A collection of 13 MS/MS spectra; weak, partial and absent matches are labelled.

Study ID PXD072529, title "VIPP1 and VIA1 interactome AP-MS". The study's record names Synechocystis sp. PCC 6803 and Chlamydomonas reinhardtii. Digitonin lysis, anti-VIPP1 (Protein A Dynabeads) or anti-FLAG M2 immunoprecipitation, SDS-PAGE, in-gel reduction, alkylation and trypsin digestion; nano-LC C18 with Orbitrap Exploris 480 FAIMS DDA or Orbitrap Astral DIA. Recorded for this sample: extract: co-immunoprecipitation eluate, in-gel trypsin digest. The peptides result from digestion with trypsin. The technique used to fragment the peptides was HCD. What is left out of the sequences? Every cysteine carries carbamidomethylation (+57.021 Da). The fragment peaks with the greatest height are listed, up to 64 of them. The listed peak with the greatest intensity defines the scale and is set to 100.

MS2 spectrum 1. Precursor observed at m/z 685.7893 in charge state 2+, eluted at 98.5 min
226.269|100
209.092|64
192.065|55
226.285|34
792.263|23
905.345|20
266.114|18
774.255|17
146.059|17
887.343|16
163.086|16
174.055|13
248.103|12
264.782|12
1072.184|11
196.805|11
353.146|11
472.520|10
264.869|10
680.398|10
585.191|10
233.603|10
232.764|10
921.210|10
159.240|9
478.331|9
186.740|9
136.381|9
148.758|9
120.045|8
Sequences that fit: unassigned
Observed mass: 1369.564 Da

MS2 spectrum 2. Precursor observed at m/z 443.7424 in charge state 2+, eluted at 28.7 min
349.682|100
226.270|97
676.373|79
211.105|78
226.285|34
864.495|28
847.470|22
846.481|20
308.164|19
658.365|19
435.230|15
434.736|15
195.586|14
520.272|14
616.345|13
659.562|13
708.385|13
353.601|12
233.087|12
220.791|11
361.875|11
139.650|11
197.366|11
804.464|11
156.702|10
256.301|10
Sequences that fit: not identified
Observed mass: 885.470 Da

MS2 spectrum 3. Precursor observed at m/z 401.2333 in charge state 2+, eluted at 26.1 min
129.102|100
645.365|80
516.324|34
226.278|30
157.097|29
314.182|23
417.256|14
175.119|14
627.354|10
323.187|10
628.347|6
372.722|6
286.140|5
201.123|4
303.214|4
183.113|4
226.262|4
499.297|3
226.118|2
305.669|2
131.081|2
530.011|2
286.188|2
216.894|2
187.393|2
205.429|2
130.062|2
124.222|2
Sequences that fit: unidentified
Observed mass: 800.452 Da

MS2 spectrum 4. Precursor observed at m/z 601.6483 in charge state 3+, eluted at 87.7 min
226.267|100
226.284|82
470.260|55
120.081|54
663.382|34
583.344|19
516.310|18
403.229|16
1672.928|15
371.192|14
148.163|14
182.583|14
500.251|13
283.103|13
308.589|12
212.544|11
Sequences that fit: unknown
Observed mass: 1801.923 Da

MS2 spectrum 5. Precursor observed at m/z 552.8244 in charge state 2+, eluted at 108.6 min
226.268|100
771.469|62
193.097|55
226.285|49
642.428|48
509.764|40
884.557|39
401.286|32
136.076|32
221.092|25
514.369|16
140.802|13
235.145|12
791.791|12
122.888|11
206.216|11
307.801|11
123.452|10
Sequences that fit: no reliable match
Observed mass: 1103.634 Da

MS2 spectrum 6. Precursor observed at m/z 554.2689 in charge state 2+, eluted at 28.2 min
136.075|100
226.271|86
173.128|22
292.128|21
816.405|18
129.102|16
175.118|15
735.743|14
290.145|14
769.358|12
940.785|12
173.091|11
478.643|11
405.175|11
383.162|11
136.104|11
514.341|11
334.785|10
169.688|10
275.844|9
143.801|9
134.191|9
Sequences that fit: no reliable match
Observed mass: 1106.523 Da

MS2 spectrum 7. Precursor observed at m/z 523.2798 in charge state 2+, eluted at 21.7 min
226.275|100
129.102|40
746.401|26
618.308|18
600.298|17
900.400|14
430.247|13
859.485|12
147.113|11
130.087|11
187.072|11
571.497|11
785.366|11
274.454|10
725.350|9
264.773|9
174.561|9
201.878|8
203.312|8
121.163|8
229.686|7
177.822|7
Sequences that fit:
* GELKEEGGVK (very likely, 90%)
Intensity explained: 46%
Bonds covered: 4 of 9
Observed mass: 1044.545 Da
Peak labels: 129.10 = y1-H2O, 746.40 = y7, 618.31 = y6, 600.30 = y6-H2O, 430.25 = y8 2+, 859.49 = y8, 147.11 = y1, 130.09 = y1-NH3, 187.07 = b2, 725.35 = b7-H2O

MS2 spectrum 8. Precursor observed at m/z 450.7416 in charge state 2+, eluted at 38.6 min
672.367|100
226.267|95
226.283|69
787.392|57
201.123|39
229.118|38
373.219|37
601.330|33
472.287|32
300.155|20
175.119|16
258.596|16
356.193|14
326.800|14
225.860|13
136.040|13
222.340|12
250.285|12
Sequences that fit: no confident match
Observed mass: 899.469 Da

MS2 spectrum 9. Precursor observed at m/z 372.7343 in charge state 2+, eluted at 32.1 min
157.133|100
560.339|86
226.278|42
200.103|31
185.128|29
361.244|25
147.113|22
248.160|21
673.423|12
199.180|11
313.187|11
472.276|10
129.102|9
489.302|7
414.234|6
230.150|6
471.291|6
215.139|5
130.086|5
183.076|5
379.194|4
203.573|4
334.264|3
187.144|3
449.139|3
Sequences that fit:
* ALAQLTK (near certain, 99%)
Intensity explained: 84%
Bonds covered: 6 of 6
Observed mass: 743.454 Da
Peak labels: 157.13 = a2, 560.34 = y5, 200.10 = AQ internal, 185.13 = b2, 361.24 = y3, 147.11 = y1, 248.16 = y2, 673.42 = y6, 313.19 = LAQ internal, 472.28 = y4-NH3, 129.10 = y1-H2O, 489.30 = y4, 414.23 = AQLT internal, 230.15 = y2-H2O, 471.29 = y4-H2O, 215.14 = LT internal, 130.09 = y1-NH3, 187.14 = LT-CO internal

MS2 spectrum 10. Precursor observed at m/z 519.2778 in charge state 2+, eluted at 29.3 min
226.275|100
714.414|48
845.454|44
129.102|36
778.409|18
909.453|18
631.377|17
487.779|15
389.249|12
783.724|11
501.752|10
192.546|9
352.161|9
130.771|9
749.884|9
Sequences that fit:
* KMM(ox)EIITR (very likely, 95%)
Intensity explained: 43%
Bonds covered: 4 of 7
Observed mass: 1036.541 Da
Peak labels: 714.41 = y6-CH4SO, 845.45 = y7-CH4SO, 778.41 = y6, 909.45 = y7, 631.38 = y5, 389.25 = y3

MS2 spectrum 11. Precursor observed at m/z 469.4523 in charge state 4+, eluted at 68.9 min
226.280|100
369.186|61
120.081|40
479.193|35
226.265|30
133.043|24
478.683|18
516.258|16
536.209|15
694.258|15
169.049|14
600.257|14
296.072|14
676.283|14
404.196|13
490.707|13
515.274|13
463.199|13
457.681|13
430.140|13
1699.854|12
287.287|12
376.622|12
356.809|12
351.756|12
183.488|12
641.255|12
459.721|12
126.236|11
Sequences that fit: no reliable match
Observed mass: 1873.780 Da

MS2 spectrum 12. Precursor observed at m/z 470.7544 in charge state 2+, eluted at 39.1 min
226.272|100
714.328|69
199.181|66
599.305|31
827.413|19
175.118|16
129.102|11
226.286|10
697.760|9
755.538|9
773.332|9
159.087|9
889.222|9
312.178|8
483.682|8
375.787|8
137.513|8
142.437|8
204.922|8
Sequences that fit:
* LIDTWHR (very likely, 95%)
Intensity explained: 51%
Bonds covered: 5 of 6
Observed mass: 939.494 Da
Peak labels: 714.33 = y5, 199.18 = a2, 599.31 = y4, 827.41 = y6, 175.12 = y1, 312.18 = y2

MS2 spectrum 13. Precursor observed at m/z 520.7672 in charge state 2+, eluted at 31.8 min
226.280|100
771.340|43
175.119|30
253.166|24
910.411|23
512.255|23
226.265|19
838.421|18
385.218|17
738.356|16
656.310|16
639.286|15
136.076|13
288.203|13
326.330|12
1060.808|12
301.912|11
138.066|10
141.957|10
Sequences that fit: unidentified
Observed mass: 1039.520 Da